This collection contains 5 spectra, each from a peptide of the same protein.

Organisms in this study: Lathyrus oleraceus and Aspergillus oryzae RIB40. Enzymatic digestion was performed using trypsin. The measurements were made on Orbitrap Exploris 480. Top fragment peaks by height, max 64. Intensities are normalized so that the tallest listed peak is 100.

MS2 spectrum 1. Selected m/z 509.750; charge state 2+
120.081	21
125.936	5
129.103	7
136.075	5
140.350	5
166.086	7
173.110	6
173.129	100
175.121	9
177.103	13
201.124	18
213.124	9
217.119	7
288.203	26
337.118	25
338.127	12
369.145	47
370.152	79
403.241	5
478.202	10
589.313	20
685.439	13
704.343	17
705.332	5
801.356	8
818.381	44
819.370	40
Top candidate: SLNDWDLR
Certainty: firm, 99%
Lower-ranked matches: n/a
Interpreted peaks:
173.129: a2
175.121: y1
201.124: b2
288.203: y2
589.313: y4
704.343: y5
801.356: y6-NH3
818.381: y6

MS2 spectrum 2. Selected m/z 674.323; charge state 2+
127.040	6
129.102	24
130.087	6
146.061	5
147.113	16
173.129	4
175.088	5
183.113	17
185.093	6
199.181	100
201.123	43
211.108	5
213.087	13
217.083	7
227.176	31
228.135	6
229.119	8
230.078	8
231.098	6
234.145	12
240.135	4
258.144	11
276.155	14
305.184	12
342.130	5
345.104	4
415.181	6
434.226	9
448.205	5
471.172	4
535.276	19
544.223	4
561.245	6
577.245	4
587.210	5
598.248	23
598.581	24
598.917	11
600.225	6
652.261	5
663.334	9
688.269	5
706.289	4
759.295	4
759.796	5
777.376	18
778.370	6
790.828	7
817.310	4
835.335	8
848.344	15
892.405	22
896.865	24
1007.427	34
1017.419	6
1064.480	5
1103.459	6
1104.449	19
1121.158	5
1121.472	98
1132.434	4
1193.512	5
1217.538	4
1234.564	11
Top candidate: LLNDDNQTEASK
Certainty: firm, 99%
Lower-ranked matches: n/a
Interpreted peaks:
129.102: y1-H2O
130.087: y1-NH3
147.113: y1
199.181: a2
213.087: int TE-H2O
227.176: b2
228.135: int LN
230.078: int ND
231.098: int TE
234.145: y2
305.184: y3
345.104: int NDD
434.226: y4
535.276: y5
561.245: y10++
663.334: y6
777.376: y7
892.405: y8
1007.427: y9
1103.459: y10-H2O
1104.449: y10-NH3
1121.472: y10
1217.538: y11-NH3
1234.564: y11
Probable second peptide in the scan: EVPDEEEETKEEEGDEK/3 at m/z 674.28, with b2 229.119, y2 276.155, y4 448.205, y5 577.245, y6 706.289, y7 835.335, y9 1064.480

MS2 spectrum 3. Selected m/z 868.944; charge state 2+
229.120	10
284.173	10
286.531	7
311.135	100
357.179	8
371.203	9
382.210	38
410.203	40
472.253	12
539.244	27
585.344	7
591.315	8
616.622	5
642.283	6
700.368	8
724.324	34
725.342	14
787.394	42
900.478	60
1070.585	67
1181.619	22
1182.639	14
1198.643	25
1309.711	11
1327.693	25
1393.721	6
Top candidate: [Gln->pyro-Glu]-QAQVEQGIISDITSHK
Certainty: firm, 99%
Lower-ranked matches: n/a
Interpreted peaks:
229.120: int VE
284.173: y2
311.135: b3
357.179: int QVE
371.203: y3
382.210: a4
410.203: b4
472.253: y4
539.244: b5
585.344: y5
591.315: y11-NH3++
700.368: y6
724.324: b7
787.394: y7
900.478: y8
1070.585: y10
1181.619: y11-NH3
1198.643: y11
1327.693: y12

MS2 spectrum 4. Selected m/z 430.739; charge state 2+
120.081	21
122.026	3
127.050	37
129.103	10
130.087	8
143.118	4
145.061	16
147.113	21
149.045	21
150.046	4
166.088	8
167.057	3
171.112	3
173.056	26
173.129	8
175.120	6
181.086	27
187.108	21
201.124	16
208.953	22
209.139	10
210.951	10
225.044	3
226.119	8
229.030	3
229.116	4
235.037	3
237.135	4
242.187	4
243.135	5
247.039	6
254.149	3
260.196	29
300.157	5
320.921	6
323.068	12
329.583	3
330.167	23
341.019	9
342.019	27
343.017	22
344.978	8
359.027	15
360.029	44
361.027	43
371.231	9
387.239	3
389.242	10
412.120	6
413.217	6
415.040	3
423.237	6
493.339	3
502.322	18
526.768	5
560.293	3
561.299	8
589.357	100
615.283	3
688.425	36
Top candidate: GDVSLELK
Certainty: firm, 99%
Lower-ranked matches: n/a
Interpreted peaks:
129.103: y1-H2O
130.087: y1-NH3
145.061: a2
147.113: y1
173.056: b2
242.187: y2-H2O
260.196: y2
330.167: int SLE
371.231: y3-H2O
389.242: y3
502.322: y4
589.357: y5
688.425: y6

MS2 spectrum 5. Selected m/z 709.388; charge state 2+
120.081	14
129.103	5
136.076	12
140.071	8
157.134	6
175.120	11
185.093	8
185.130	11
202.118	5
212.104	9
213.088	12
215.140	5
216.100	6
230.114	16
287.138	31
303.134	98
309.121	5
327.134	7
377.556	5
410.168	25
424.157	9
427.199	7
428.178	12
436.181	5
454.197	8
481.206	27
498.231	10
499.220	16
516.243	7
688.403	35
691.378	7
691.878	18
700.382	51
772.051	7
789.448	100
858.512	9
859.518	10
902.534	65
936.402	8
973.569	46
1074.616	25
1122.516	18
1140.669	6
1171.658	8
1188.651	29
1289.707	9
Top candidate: QTNTAITGELTLR
Certainty: firm, 99%
Lower-ranked matches: n/a
Interpreted peaks:
157.134: int AI-CO
175.120: y1
185.130: int AI
202.118: a2
212.104: b2-H2O
213.088: b2-NH3
215.140: int IT
216.100: int TN
230.114: b2
327.134: b3-NH3
427.199: b4-H2O
428.178: b4-NH3
498.231: b5-H2O
499.220: b5-NH3
516.243: b5
688.403: y6
700.382: parent-H2O++
789.448: y7
902.534: y8
973.569: y9
1074.616: y10
1188.651: y11
1289.707: y12

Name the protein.
DNA, SC005 (AO090005000254, Q2USX2, Aspergillus oryzae).

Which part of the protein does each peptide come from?
QTNTAITGELTLR (47-59), LLNDDNQTEASK (60-71), QAQVEQGIISDITSHK (298-313), SLNDWDLR (314-321), GDVSLELK (445-452).

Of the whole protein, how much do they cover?
The sequence coverage is 57 of 858 residues, equal to 7%.